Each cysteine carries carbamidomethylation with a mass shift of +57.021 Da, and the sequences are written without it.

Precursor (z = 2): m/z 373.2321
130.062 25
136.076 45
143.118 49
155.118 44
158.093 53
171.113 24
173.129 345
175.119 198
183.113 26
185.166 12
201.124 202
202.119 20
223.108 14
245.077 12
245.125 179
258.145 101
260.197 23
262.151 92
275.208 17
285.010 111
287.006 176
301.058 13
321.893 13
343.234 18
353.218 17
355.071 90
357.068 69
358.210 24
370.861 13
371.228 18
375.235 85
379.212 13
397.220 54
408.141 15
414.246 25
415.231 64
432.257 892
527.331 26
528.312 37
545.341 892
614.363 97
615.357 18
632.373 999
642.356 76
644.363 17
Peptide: LSLGLSR
Reliability: 0.99
Competing matches: none in contention
Formula: C32H60N10O10
Mass error: +0.3 ppm
Matched intensity: 83%
Bonds covered: 6 of 6
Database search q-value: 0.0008
Species: Mus musculus
Residues whose order the peaks leave open: none
What each peak is: 143.118: int. LG-CO, 158.093: y1-NH3+, 171.113: int. LG, 173.129: a2+, 175.119: y1+, 183.113: b2-H2O+, 201.124: b2+, 245.125: y2-NH3+, 258.145: int. SLG, 262.151: y2+, 343.234: a4+, 353.218: b4-H2O+, 358.210: y3-NH3+, 371.228: b4+, 375.235: y3+, 414.246: y4-H2O+, 415.231: y4-NH3+, 432.257: y4+, 527.331: y5-H2O+, 528.312: y5-NH3+, 545.341: y5+, 614.363: y6-H2O+, 632.373: y6+

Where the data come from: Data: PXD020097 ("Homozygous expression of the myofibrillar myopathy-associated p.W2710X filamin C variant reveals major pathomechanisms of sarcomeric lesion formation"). Source organism: Mus musculus. Conditions of this sample: material: soleus muscle fiber sarcoplasm, laser-microdissected; extract: tryptic digest. The digesting enzyme was trypsin. The mass spectrometer used for acquisition was Q Exactive.